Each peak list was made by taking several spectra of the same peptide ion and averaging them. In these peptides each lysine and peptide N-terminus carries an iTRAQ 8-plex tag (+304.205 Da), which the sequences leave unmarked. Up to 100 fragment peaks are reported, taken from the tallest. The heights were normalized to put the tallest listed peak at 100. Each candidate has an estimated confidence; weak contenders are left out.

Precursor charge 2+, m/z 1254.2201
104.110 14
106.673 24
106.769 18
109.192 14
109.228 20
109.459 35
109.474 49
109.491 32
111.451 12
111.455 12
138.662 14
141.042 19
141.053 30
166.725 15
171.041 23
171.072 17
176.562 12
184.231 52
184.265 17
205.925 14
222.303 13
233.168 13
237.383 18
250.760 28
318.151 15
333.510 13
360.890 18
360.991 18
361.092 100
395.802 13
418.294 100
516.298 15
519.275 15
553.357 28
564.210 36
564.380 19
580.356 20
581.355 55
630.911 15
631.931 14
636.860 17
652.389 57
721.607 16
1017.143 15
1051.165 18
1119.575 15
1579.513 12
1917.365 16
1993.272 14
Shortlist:
  LYAPESAPALALNAQIEK - 60%
Explained peaks:
- y2, 580.356
- b1, 418.294
- b2, 581.355
- b3, 652.389
- a2, 553.357

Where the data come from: Taxonomy: Arabidopsis thaliana. Fragmentation mode: HCD.